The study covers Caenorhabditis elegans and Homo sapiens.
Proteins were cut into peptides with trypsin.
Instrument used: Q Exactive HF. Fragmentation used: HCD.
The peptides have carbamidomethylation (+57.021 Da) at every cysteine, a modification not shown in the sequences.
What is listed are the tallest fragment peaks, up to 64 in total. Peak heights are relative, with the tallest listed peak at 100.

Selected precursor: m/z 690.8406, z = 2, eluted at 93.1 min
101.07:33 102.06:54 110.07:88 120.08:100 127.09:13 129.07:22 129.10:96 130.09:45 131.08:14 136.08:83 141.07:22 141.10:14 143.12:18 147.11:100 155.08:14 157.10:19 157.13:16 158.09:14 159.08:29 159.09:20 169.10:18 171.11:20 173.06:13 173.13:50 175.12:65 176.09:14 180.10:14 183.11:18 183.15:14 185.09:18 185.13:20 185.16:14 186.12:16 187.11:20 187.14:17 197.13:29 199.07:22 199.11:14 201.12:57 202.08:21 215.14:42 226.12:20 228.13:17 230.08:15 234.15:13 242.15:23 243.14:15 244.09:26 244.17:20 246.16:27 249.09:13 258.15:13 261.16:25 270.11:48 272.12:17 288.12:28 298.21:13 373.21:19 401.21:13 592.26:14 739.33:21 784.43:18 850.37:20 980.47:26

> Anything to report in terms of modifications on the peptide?
No, nothing to report.

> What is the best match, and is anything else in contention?
ASEILQFTDDNK 99%

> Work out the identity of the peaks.
101.07 -> immonium Q | 102.06 -> immonium E | 120.08 -> immonium F | 129.10 -> y1-H2O | 130.09 -> y1-NH3 | 131.08 -> a2 | 141.07 -> b2-H2O | 147.11 -> y1 | 159.08 -> b2 | 261.16 -> y2 | 270.11 -> b3-H2O | 288.12 -> b3 | 373.21 -> a4 | 401.21 -> b4 | 592.26 -> y5 | 739.33 -> y6 | 850.37 -> y7-NH3 | 980.47 -> y8

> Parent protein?
Dihydroxyacetone phosphate acyltransferase (acl-7, G5EFP8, Caenorhabditis elegans), residues 541 to 552.

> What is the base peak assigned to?
Peak m/z 120.08 -> immonium F: the immonium ion of phenylalanine.

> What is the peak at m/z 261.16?
Peak at m/z 261.16, assigned y2: the last 2 residues (NK), charge 1+.